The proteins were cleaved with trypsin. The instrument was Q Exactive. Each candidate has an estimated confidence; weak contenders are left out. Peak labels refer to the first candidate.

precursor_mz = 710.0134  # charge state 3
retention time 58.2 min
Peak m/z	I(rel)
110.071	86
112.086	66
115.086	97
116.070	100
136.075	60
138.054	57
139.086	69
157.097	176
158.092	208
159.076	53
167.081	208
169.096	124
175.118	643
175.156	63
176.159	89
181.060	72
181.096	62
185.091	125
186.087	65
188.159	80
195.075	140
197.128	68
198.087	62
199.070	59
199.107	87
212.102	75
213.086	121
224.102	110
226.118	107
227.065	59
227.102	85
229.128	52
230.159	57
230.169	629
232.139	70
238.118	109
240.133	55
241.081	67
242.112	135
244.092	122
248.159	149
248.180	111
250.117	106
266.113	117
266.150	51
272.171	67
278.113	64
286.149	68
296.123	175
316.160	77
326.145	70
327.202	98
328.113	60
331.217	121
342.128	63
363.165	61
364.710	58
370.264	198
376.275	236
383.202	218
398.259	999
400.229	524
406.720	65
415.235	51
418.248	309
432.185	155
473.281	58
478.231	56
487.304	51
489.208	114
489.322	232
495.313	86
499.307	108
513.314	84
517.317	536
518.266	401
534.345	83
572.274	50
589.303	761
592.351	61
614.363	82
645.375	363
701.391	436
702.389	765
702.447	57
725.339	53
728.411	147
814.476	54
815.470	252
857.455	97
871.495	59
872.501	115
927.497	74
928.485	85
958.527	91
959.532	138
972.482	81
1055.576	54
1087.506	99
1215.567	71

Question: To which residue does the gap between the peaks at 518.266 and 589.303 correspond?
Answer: A gap of 71.037 fits alanine (A), residue mass 71.037.

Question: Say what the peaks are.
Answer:
y7 702.389
y6 589.303
y1 175.118
cleaved tag 230.169
b3 517.317
y5 518.266
b4 645.375
b2 418.248
y8 815.470
a3 489.322
y1-NH3 158.092
b5-H3PO4 728.411
b1 331.217
b3-H2O 499.307
b8-H3PO4 1087.506
b6-H3PO4 857.455
b7-H3PO4 972.482
y3-NH3 316.160
b9-H3PO4 1215.567
y6-H2O²⁺ 286.149
imm R-NH3 112.086
y2-NH3 229.128
y6-NH3 572.274

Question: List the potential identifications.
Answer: (+229.16)-TSVQT(+79.97)EDDQLIAGQSAR
Probability: 90%

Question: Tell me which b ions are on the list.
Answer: b1, b2, b3 and b4.

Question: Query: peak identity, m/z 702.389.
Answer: The ion observed at m/z 702.389 is y7. It represents the last 7 residues (IAGQSAR), charge 1+.